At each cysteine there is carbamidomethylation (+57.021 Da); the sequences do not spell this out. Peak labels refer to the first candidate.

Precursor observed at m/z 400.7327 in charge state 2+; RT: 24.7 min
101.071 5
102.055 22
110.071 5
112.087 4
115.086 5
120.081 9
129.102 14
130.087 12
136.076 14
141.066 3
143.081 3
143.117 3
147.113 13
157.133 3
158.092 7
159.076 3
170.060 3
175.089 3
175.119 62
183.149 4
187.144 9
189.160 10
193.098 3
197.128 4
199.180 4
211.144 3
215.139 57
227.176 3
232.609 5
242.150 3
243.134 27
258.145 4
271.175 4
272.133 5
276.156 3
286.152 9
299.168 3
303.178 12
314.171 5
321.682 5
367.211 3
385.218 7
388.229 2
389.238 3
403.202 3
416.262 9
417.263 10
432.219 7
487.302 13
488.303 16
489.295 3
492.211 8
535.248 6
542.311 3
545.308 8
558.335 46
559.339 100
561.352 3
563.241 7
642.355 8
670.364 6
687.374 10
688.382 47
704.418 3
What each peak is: 175.119 y1 +R | 303.178 y2 +Q | 416.262 y3 +L | 487.302 y4 +A | 558.335 y5 +A | 687.374 y6 +E | 243.134 b2 +LE | 314.171 b3 +A | 158.092 y1-NH3 | 286.152 y2-NH3 | 215.139 a2 | 101.071 immonium Q | 102.055 immonium E | 112.087 immonium R-NH3
Call: LEAALQR, probability 60%; alternatively LEAAIQR, probability 30%
Leucine and isoleucine cannot be told apart here.

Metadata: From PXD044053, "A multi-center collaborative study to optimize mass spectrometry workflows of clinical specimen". Sample origin: Homo sapiens. Proteolytic enzyme: trypsin. Fragmented by HCD.